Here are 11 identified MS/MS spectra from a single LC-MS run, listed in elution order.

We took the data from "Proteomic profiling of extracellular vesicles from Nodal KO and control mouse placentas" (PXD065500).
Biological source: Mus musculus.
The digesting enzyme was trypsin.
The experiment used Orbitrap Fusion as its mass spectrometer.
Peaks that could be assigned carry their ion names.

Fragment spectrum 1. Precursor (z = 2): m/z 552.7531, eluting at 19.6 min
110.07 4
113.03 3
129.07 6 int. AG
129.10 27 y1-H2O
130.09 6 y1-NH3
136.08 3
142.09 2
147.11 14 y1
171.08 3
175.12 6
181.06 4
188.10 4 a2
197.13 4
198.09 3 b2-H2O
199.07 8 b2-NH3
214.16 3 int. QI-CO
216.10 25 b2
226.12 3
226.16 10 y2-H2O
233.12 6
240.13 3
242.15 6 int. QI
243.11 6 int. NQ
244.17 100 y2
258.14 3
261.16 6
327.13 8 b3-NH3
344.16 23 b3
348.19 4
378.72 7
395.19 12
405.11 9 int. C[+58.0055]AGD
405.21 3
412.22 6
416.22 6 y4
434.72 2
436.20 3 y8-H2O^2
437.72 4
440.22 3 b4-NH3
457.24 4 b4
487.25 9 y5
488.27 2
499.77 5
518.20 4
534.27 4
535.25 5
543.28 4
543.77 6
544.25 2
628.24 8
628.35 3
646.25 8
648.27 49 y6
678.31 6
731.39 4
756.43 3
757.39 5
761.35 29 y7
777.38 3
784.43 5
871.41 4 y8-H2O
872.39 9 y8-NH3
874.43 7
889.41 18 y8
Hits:
* TNQIC[+58.0055]AGDPK	0.90
From protein: Granzyme B(G,H) (Gzmb, P04187)
Residues: 184-193
Organism: Mus musculus

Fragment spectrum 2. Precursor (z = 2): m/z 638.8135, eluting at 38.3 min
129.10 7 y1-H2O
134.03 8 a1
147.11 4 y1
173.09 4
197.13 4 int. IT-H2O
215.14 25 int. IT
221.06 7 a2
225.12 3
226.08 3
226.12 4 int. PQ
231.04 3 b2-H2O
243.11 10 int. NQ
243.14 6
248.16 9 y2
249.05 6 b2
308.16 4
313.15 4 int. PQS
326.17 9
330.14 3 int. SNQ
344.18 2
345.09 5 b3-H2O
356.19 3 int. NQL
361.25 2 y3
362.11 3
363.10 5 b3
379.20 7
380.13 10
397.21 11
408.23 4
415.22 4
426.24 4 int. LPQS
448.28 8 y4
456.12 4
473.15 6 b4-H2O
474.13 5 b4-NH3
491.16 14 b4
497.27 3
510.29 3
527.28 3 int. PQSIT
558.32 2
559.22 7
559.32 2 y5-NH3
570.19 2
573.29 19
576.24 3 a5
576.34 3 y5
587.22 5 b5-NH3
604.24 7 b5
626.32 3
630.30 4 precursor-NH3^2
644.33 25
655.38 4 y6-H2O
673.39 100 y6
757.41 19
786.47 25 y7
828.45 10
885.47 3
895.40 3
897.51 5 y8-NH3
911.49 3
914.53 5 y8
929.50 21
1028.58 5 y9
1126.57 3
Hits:
* C[+58.0055]SNQLPQSITK	0.90
From protein: Fibrillin-1 (Fbn1, Q61554)
Residues: 345-355
Organism: Mus musculus

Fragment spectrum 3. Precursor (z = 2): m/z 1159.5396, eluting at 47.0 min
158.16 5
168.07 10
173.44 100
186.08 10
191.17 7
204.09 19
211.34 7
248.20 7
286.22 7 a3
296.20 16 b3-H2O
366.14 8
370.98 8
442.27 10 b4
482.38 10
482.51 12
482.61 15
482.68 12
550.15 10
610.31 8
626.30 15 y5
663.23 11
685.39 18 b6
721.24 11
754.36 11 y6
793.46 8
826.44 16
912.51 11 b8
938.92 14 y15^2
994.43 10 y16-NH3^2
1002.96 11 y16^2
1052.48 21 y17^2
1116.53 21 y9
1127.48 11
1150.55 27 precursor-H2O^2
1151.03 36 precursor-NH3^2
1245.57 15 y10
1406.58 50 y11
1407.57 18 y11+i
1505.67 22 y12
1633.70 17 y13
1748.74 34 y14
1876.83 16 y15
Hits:
* LTVQKDQVC[+58.0055]ESQFQSSYNR	0.90
From protein: Granzyme C (Gzmc, P08882)
Residues: 166-184
Organism: Mus musculus

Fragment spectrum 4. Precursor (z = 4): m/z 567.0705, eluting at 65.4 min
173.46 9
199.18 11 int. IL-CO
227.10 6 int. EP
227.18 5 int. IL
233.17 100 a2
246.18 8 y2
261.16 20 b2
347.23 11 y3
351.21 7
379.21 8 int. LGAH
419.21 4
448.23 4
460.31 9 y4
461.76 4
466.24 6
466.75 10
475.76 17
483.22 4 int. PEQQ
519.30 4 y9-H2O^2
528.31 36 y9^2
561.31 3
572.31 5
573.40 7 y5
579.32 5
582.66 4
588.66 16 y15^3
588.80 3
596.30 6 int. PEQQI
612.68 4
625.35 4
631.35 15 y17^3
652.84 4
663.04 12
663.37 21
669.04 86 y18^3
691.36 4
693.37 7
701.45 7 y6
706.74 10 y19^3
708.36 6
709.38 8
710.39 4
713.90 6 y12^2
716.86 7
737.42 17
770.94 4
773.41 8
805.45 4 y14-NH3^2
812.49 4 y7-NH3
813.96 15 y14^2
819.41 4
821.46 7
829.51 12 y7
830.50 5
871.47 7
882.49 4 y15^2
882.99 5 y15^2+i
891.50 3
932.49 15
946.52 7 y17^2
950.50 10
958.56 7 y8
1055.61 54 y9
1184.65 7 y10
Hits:
* FILGAHSINKEPEQQILTVK	0.99
PTMs: none
From protein: Granzyme A (Gzma, P11032)
Residues: 78-97
Organism: Mus musculus

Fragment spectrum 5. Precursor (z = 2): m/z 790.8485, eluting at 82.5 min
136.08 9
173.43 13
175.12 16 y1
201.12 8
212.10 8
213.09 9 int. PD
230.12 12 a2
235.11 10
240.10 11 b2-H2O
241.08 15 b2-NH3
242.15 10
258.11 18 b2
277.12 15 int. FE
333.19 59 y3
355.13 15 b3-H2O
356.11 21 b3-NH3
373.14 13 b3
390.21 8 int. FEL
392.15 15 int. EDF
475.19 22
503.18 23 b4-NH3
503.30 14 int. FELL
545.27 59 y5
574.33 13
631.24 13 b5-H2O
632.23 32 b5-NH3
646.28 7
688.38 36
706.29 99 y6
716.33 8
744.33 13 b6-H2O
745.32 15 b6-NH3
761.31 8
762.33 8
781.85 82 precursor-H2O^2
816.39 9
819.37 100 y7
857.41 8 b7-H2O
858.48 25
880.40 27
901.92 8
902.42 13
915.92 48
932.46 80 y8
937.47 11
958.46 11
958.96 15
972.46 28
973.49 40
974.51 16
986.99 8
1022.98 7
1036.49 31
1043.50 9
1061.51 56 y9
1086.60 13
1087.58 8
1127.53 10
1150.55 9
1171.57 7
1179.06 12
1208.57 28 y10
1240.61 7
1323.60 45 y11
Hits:
* QEDFELLC[+58.0055]PDGTR	0.90

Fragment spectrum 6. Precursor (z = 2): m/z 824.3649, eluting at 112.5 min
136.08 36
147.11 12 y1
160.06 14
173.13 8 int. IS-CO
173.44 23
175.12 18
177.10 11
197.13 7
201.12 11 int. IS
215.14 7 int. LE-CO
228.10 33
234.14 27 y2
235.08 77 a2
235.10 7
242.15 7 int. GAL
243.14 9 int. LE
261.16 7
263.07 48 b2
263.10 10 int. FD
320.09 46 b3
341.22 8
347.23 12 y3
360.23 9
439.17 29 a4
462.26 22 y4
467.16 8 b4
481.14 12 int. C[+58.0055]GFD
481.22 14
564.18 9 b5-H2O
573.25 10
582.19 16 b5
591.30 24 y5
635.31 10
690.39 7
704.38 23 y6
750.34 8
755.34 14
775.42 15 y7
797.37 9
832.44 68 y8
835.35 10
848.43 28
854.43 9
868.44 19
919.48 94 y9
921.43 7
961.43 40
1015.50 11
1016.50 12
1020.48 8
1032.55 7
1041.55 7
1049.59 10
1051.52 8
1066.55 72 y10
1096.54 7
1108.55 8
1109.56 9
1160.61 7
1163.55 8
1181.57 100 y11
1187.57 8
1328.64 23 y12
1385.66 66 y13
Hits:
* TC[+58.0055]GFDFSGALEDISK	0.90
From protein: Aspartate aminotransferase, mitochondrial (Got2, P05202)
Residues: 186-200
Organism: Mus musculus

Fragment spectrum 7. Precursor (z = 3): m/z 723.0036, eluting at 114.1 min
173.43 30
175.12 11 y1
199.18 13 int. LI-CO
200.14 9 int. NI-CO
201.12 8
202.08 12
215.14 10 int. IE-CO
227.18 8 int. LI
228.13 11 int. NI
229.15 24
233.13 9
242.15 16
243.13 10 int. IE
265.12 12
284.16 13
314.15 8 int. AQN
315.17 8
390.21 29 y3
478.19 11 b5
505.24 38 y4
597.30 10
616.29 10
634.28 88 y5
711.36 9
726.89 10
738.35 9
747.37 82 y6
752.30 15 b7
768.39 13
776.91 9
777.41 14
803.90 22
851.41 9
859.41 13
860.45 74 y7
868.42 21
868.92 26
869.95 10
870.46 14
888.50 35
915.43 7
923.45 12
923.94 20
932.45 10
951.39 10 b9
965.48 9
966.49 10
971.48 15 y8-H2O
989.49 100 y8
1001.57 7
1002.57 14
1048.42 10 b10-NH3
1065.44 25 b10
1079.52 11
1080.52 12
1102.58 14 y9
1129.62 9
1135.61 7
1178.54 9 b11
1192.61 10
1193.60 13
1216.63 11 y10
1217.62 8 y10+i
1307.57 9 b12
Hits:
* ASDGFC[+58.0055]IAQNIELIEDSQR	0.90

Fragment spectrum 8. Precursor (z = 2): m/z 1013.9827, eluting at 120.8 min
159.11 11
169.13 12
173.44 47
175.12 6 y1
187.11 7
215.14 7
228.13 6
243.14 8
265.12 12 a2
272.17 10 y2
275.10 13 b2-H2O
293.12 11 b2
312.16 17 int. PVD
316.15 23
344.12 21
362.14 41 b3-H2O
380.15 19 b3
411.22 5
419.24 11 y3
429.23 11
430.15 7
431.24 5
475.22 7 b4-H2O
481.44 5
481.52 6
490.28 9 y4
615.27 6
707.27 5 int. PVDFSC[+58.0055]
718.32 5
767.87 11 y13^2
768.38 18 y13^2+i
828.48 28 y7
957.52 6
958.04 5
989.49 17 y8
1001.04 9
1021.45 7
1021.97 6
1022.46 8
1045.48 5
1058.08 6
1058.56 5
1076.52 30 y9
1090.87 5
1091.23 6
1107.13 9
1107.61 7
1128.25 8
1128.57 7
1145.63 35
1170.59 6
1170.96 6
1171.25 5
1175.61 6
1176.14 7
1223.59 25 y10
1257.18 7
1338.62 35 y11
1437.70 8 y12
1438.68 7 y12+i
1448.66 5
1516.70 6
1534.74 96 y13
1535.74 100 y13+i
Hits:
* EYSLPVDFSC[+58.0055]PQLAFPR	0.90
From protein: Lactosylceramide 4-alpha-galactosyltransferase (A4galt, Q67BJ4)
Residues: 62-78
Organism: Mus musculus

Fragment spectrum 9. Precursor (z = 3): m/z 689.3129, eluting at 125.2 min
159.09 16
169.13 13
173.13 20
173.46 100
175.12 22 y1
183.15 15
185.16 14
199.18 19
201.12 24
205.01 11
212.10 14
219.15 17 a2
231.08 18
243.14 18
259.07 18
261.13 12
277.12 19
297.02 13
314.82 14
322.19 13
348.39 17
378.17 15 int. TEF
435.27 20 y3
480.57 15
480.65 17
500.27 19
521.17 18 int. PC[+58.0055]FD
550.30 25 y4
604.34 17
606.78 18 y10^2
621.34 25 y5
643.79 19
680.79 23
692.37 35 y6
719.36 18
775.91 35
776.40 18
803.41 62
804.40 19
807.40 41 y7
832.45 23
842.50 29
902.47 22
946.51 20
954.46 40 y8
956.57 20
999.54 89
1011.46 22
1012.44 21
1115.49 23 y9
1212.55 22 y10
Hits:
* FVTTEFEPC[+58.0055]FDAADFIR	0.90
From protein: Glycine amidinotransferase, mitochondrial (Gatm, Q9D964)
Residues: 244-260
Organism: Mus musculus

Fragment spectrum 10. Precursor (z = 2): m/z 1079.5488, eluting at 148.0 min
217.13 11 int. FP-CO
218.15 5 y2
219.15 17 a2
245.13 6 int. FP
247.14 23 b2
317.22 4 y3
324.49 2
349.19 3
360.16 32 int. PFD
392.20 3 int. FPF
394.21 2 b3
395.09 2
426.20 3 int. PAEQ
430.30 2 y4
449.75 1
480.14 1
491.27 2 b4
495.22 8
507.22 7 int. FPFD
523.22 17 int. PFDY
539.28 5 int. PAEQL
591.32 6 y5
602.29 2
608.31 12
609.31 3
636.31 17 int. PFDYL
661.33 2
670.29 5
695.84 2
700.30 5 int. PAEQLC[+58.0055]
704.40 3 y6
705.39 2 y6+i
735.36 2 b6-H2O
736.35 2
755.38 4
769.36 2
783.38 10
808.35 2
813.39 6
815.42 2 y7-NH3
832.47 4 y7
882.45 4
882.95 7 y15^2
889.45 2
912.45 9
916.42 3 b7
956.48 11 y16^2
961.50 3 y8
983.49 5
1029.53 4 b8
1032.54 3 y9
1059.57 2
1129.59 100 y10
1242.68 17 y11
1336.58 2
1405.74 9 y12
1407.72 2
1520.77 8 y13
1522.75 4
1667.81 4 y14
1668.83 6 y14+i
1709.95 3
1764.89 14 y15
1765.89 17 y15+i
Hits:
* FVFPFDYLPAEQLC[+58.0055]IVAK	0.90
From protein: Myoferlin (Myof, Q69ZN7)
Residues: 1835-1852
Organism: Mus musculus

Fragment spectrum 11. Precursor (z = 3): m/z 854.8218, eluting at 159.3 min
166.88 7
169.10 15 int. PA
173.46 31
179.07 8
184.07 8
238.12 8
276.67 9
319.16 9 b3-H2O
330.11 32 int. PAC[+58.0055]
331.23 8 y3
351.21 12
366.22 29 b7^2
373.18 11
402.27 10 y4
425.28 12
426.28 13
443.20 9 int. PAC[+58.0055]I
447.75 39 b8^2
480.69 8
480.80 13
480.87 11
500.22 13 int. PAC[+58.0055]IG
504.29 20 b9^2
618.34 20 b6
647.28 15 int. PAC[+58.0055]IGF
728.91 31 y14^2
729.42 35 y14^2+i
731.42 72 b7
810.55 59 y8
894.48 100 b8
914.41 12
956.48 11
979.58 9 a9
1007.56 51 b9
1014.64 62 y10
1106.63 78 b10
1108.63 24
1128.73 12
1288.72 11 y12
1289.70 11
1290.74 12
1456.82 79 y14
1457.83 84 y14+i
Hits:
* HAQPALLYLVPAC[+58.0055]IGFPVLVALAK	0.90